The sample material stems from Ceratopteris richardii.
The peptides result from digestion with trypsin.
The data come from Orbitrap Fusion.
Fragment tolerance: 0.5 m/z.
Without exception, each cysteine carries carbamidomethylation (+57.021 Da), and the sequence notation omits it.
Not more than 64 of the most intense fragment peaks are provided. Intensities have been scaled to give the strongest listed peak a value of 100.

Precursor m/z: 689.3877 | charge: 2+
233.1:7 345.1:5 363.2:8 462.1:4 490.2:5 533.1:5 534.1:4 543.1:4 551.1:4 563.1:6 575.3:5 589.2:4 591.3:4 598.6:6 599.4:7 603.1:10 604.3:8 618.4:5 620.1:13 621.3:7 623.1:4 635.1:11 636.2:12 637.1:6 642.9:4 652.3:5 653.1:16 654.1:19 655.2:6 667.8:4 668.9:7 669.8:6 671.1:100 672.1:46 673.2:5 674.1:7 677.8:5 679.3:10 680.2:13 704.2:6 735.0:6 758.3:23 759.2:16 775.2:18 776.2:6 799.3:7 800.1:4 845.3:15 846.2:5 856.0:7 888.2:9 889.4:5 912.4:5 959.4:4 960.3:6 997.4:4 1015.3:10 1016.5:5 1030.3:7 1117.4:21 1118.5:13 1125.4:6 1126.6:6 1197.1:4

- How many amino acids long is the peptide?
  13 residues long.

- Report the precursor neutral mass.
  The calculation (m/z − 1.00728) × 2 returns 1376.761 Da.

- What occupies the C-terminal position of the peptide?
  Lysine, symbol K.

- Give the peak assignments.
  y7-NH3 758.3, y11 1117.4, y7 775.2, y11 13C 1118.5, precursor-H2O++ 680.2, b10 1015.3, b6 603.1, y8 888.2, y10 1030.3, b7 674.1, y6 704.2, y7 13C 776.2, b10 13C 1016.5, y8 13C 889.4, b5 490.2, b10-H2O 997.4, y5 589.2, y9 959.4, a5 462.1

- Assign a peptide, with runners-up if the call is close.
  FISAAIADILESK
Probability correct: 99%

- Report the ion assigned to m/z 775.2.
  At m/z 775.2 the ion is y7, which denotes the last 7 residues (ADILESK), charge 1+.